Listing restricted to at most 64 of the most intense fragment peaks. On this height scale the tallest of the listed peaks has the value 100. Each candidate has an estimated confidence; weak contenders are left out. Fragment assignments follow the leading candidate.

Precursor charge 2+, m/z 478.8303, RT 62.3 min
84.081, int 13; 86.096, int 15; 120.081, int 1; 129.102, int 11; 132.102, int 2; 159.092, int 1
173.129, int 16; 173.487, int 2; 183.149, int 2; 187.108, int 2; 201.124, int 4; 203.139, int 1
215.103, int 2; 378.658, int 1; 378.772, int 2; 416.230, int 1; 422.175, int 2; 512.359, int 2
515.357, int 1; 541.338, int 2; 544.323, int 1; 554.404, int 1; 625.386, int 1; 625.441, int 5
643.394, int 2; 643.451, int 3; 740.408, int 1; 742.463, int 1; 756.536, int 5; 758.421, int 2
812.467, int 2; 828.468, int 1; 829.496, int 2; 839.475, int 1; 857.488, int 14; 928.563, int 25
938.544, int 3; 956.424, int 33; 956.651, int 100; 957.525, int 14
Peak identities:
  956.65 precursor
  173.13 a2
  86.10 Imm-L/I
  84.08 Imm-K-NH3
  756.54 y7
  201.12 b2
  643.45 y6
  132.10 y1
  378.77 y7 2+
  515.36 y5
  203.14 y2
First choice: SIIKKLAAL
Chance of being right: 0.98
PTMs: none
Formula: C45H85N11O11
Theoretical neutral mass: 955.6430 Da
Explained intensity: 54%
Protein match: Small subunit processome component 20 homolog (UTP20, O75691)
Location: 1499-1507
Taxon: Homo sapiens

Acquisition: Sample from Homo sapiens. Conditions of this sample: run type: fraction series; strain: SK-N-MC expressing HLA-A*02:01; material: cells; health: Ewing sarcoma; treatment: untreated; extract: HLA class I peptides (bb7.2 immunoprecipitation); fraction: 6. Sample preparation did not include digestion with a protease. Instrument used: Orbitrap Fusion.